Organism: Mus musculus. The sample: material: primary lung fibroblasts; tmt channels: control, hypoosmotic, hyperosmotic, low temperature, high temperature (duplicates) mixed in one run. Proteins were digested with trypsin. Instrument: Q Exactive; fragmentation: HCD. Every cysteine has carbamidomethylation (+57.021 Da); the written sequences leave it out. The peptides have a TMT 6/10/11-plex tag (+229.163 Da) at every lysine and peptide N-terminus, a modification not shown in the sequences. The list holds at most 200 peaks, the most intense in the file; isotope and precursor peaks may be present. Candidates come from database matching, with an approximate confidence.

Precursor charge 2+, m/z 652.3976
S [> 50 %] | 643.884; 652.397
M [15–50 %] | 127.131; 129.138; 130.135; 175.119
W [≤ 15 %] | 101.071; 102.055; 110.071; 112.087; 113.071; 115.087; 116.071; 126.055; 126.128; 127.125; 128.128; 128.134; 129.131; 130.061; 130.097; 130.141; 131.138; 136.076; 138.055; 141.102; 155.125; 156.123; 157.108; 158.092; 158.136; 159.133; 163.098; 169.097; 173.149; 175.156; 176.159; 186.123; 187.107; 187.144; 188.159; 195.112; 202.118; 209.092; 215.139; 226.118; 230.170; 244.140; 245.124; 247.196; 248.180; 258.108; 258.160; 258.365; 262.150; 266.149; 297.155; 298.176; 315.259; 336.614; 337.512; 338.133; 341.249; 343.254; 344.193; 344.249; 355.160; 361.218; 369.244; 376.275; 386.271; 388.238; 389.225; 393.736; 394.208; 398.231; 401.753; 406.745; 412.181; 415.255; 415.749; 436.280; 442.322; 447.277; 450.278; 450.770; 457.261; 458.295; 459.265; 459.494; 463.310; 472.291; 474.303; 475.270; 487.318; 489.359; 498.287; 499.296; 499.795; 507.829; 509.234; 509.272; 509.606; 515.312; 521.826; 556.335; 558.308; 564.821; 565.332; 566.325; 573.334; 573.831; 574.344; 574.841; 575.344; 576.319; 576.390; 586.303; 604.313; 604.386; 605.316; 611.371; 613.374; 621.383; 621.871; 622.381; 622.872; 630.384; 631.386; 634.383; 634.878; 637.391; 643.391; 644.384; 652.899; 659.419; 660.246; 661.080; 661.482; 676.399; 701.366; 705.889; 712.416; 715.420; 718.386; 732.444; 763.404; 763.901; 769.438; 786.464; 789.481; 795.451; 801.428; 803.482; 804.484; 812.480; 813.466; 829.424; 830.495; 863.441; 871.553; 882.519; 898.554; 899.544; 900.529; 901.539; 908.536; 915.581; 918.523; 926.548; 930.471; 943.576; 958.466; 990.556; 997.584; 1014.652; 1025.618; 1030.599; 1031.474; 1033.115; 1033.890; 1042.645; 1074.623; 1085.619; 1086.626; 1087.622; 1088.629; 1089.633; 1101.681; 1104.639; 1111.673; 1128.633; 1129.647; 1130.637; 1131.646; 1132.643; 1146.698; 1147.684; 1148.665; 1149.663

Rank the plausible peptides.
1. REITTLVSR (prob. 0.99)

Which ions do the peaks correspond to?
175.12 y_1, 262.15 y_2, 361.22 y_3, 474.30 y_4, 676.40 y_6, 789.48 y_7, 918.52 y_8, 386.27 b_1, 515.31 b_2, 830.50 b_5, 415.75 b_5²⁺, 943.58 b_6, 472.29 b_6²⁺, 1042.65 b_7, 521.83 b_7²⁺, 157.11 y_1-H2O, 158.09 y_1-NH3, 244.14 y_2-H2O, 245.12 y_2-NH3, 344.19 y_3-NH3, 498.29 b_2-NH3, 611.37 b_3-NH3, 712.42 b_4-NH3, 812.48 b_5-H2O, 813.47 b_5-NH3, 406.75 b_5-H2O²⁺, 926.55 b_6-NH3, 1025.62 b_7-NH3, 1111.67 b_8-H2O, 556.34 b_8-H2O²⁺, 487.32 a_2, 915.58 a_6, 1014.65 a_7, 643.39 prec-H2O²⁺, 643.88 prec-NH3²⁺, 652.40 prec²⁺, 169.10 internal VS-H2O, 187.11 internal VS, 187.14 internal IT-CO, 215.14 internal IT, 415.26 internal TTLV, 102.06 E immonium, 112.09 R-NH3 immonium, 230.17 whole tag, 126.13 reporter ion, 127.13 reporter ion, 127.13 reporter ion, 128.13 reporter ion, 128.13 reporter ion, 129.13 reporter ion, 129.14 reporter ion, 130.14 reporter ion, 130.14 reporter ion, 131.14 reporter ion, 644.38 prec-NH3²⁺ 13C, 652.90 prec²⁺ 13C

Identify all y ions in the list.
y1, y2, y3, y4, y6, y7 and y8.